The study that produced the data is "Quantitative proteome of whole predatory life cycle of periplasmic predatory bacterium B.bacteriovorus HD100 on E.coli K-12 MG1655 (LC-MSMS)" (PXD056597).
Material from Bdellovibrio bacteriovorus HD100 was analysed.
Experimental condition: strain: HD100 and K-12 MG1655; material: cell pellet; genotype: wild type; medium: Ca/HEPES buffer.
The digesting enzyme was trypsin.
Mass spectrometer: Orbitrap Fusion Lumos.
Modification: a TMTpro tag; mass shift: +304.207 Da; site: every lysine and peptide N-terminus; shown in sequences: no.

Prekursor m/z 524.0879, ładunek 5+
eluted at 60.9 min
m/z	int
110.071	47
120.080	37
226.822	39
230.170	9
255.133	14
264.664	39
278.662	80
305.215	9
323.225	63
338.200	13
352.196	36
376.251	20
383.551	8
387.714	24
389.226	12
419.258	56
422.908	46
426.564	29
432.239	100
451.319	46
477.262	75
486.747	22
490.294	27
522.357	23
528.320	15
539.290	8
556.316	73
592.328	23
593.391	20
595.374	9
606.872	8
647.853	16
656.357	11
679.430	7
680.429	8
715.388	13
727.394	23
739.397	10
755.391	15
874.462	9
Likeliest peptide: ANAGAM[+15.9949]HFHFGQLIAHAAK - probable
Modified residues: oxidation on M6
Monoisotopic mass: 2615.4040 Da
Error: -0.3 ppm
Explained intensity: 21%
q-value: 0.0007
Neutral mass: 2615.403 Da
Order taken from the database: A3-F10, G11-H16
Assignments:
110.071 immonium H
451.319 y1
120.080 immonium F
490.294 b2
522.357 y2
376.251 b1
593.391 y3
305.215 cleaved tag
606.872 y9++